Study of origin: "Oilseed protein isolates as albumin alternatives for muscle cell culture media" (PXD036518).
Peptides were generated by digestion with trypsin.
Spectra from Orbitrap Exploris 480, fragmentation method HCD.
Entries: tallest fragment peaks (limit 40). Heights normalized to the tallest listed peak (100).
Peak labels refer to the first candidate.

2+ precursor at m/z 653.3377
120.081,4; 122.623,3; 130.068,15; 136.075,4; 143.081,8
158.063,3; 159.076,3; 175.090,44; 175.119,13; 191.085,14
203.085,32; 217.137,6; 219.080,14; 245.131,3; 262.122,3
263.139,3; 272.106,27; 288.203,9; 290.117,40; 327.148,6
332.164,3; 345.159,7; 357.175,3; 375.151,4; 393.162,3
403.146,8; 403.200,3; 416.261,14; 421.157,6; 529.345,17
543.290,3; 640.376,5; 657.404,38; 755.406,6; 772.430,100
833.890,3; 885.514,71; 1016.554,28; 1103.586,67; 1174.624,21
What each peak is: 175.119 = y1 +R | 288.203 = y2 +L | 416.261 = y3 +Q | 529.345 = y4 +L | 657.404 = y5 +Q | 772.430 = y6 +D | 885.514 = y7 +I | 1016.554 = y8 +M | 1103.586 = y9 +S | 1174.624 = y10 +A | 203.085 = b2 +MA | 290.117 = b3 +S | 421.157 = b4 +M | 640.376 = y5-NH3 | 755.406 = y6-NH3 | 543.290 = y9-H2O^2+ | 272.106 = b3-H2O | 403.146 = b4-H2O | 175.090 = a2 | 262.122 = a3 | 393.162 = a4 | 159.076 = AS internal | 191.085 = SM-CO internal | 217.137 = MI-CO internal | 219.080 = SM internal | 245.131 = MI internal | 332.164 = SMI internal | 357.175 = IDQ internal | 403.200 = ASMI internal
Best candidate: MASMIDQLQLR [0.99]
Monoisotopic mass: 1304.6581 Da; Precursor mass error: +2.1 ppm; Intensity explained: 91%; Cleavages seen: 10 of 10; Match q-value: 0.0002; Residues the ladder does not order: none